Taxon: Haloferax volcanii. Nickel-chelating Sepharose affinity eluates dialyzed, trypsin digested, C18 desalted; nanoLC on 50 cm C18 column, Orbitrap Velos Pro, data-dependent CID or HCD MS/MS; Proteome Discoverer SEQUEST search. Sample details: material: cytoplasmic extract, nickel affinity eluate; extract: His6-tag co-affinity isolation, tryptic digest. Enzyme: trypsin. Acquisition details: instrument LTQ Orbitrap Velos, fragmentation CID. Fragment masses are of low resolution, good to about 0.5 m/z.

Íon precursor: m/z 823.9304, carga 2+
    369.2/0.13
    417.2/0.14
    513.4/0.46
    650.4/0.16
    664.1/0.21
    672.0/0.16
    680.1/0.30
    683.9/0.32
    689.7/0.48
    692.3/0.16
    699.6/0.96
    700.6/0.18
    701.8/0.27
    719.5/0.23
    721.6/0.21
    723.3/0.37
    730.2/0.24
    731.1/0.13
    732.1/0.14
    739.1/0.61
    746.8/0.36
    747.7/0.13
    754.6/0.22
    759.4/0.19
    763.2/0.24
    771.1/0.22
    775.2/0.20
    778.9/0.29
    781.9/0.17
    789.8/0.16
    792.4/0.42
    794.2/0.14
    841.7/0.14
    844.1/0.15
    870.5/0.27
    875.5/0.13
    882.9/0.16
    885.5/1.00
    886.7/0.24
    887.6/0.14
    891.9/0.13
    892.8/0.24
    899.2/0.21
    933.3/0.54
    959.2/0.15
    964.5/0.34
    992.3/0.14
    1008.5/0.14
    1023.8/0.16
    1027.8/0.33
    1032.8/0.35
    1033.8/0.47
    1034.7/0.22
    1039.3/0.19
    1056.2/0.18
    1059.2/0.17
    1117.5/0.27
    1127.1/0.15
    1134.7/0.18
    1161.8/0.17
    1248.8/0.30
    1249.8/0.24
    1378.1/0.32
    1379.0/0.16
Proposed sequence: AVVESEFGEWPLKR (confidence 99%)
Mods: none
Elemental formula: C76H115N19O22
Backbone bonds with an ion: 8 of 13
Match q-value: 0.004
Precursor neutral mass: 1645.846 Da
Matched peaks: 513.4 -> y4 | 689.7 -> y11(2+) | 699.6 -> y5 | 700.6 -> y5 M+1 | 739.1 -> y12(2+) | 885.5 -> y7 | 886.7 -> y7 M+1 | 1032.8 -> y8 | 1134.7 -> b10 | 1161.8 -> y9 | 1248.8 -> y10 | 1249.8 -> y10 M+1 | 1378.1 -> y11 | 1379.0 -> y11 M+1